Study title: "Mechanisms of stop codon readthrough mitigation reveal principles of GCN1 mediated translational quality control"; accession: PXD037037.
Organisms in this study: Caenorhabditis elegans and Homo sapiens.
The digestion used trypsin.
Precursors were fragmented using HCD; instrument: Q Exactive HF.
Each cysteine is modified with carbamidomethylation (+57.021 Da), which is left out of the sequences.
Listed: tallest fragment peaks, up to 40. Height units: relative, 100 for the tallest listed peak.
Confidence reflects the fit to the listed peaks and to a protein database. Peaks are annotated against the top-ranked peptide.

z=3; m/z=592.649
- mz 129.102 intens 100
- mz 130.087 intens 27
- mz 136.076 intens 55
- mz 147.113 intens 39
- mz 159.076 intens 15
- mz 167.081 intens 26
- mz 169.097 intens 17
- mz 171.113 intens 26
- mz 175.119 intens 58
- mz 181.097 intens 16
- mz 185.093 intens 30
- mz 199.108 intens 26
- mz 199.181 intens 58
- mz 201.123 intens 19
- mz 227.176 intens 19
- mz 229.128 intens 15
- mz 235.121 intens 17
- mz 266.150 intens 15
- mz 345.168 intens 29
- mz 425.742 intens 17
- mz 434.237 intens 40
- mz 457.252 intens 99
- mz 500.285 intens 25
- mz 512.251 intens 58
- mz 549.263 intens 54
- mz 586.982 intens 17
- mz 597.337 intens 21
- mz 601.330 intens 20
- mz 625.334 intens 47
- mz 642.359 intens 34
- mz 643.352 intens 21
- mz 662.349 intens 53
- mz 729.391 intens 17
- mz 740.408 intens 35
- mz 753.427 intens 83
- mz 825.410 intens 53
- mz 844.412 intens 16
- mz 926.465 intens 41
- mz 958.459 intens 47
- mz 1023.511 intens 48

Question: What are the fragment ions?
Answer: 175.119 -> y1+ +R, 434.237 -> y4+ +TTG, 549.263 -> y5+ +D, 662.349 -> y6+ +L, 825.410 -> y7+ +Y, 926.465 -> y8+ +T, 1023.511 -> y9+ +P, 512.251 -> b4+, 625.334 -> b5+ +L, 753.427 -> b6+ +K, 425.742 -> b7++ +P, 597.337 -> a5+, 159.076 -> TG internal, 171.113 -> PT-CO internal, 181.097 -> PT-H2O internal, 199.108 -> PT internal, 136.076 -> imm Y

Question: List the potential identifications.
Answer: {"RPEELKPTYLDTTGR": "99%"}

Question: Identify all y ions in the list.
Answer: y1, y4, y5, y6, y7, y8 and y9.

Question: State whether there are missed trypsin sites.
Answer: It has none.

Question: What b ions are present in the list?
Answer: b4, b5, b6 and b7.